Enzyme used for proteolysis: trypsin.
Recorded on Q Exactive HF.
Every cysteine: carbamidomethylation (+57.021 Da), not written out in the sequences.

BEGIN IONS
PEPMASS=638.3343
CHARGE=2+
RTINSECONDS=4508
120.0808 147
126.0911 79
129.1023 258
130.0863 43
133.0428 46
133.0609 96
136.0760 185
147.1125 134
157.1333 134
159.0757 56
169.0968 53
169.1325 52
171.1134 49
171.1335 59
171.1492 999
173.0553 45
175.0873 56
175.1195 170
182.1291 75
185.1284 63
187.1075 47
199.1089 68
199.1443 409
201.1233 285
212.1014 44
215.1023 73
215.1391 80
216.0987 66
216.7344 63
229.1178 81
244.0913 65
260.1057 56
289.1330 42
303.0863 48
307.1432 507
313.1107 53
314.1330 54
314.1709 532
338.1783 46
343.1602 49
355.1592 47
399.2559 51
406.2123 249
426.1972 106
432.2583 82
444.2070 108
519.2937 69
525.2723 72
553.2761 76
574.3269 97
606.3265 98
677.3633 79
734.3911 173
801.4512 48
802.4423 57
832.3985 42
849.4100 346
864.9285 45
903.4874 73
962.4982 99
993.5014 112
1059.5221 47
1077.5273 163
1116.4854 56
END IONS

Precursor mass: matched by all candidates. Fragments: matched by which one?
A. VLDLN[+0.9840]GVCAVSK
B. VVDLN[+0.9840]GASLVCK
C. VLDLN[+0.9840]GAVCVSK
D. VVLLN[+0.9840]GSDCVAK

(B)
In terms of matched b and y ions, the counts are 1 for A, 12 for B, 1 for C and 3 for D.

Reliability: 99%
Ion assignments: 129.1023 is y1-H2O; 130.0863 is y1-NH3; 133.0428 is imm C(cam); 147.1125 is y1; 159.0757 is internal-AS; 171.1492 is a2; 173.0553 is internal-N[+0.9840]G; 187.1075 is internal-VD-CO; 199.1443 is b2; 201.1233 is internal-SL; 215.1023 is internal-VD; 216.0987 is internal-GAS; 229.1178 is internal-DL; 244.0913 is internal-N[+0.9840]GA; 260.1057 is internal-VC; 289.1330 is y2-H2O; 307.1432 is y2; 314.1709 is b3; 406.2123 is y3; 519.2937 is y4; 606.3265 is y5; 677.3633 is y6; 734.3911 is y7; 849.4100 is y8; 962.4982 is y9; 1059.5221 is y10-H2O; 1077.5273 is y10